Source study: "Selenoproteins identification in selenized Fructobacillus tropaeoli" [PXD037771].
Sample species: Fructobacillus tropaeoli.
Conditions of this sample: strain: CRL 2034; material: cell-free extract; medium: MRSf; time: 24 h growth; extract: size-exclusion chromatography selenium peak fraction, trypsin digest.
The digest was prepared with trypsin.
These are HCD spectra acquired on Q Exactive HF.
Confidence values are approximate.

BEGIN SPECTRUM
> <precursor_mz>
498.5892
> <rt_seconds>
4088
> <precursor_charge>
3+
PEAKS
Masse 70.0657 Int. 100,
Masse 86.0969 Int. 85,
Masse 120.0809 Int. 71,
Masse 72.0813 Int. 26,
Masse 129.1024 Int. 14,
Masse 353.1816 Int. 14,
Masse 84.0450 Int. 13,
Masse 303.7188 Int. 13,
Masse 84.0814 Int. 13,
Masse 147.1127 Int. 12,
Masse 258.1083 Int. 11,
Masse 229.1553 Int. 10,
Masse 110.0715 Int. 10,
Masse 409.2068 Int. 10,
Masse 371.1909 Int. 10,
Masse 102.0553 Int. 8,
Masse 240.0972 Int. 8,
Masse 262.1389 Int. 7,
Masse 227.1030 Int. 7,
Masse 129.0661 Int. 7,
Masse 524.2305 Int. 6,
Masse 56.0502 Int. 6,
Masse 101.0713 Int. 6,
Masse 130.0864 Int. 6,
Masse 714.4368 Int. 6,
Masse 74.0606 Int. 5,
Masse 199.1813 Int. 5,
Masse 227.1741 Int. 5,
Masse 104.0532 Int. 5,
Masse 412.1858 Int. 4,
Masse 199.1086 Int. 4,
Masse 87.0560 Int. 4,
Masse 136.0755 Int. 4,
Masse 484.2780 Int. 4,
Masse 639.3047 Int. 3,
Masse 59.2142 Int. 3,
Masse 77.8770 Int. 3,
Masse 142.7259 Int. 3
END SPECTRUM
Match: EQLIFPEIDFDK
P(correct): 0.99
Lower-ranked matches: none
Calculated monoisotopic mass: 1492.7450 Da
Error: +0.5 ppm
Bonds covered: 7 of 11
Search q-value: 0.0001
Protein's organism: Fructobacillus tropaeoli
Precursor neutral mass: 1492.746 Da
Marked peaks: Imm-P (70.0657), y1++ (74.0606), Imm-E-H2O (84.0450), Imm-K-NH3 (84.0814), Imm-L/I (86.0969), Imm-Q (101.0713), a1+ (102.0553), Imm-F (120.0809), y1-H2O+ (129.1024), y1-NH3+ (130.0864), y1+ (147.1127), int. PE-CO (199.1086), int. LI-CO (199.1813), int. PE (227.1030), int. LI (227.1741), b2-H2O+ (240.0972), b2+ (258.1083), y2+ (262.1389), b3-H2O+ (353.1816), b3+ (371.1909), y3+ (409.2068), b4+ (484.2780), y4+ (524.2305)